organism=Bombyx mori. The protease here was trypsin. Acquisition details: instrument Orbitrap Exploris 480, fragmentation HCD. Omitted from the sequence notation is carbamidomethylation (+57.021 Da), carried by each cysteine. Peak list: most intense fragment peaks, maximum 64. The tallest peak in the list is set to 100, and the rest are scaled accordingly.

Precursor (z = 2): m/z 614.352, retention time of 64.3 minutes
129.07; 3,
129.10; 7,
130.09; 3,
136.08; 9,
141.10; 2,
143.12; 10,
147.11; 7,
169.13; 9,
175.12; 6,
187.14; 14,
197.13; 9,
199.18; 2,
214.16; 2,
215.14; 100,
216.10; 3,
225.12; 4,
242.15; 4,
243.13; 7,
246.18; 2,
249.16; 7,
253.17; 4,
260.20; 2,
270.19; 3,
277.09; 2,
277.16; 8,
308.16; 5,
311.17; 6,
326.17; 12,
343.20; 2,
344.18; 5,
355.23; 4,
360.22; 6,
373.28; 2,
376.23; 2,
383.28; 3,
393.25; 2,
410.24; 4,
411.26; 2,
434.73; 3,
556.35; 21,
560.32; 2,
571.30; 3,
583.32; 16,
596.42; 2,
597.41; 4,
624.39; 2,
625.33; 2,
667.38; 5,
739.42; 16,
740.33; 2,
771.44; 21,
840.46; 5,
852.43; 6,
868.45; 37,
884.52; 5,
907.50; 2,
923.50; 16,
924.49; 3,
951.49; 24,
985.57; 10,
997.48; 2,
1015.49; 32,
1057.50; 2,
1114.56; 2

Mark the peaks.
147.11 (y1 +K) | 246.18 (y2 +V) | 360.22 (y3 +N) | 556.35 (y5 +PV) | 771.44 (y7 +SQ) | 884.52 (y8 +I) | 985.57 (y9 +T) | 243.13 (b2 +EI) | 344.18 (b3 +T) | 129.10 (y1-H2O) | 130.09 (y1-NH3) | 343.20 (y3-NH3) | 667.38 (y6-NH3) | 225.12 (b2-H2O) | 326.17 (b3-H2O) | 215.14 (a2) | 311.17 (int. PVN) | 410.24 (int. PVNV)

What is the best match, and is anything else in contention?
EITISQPVNVK
Confidence: almost certain, 99%

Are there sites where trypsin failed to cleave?
Zero missed sites.

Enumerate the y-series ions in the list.
y1, y2, y3, y5, y7, y8 and y9.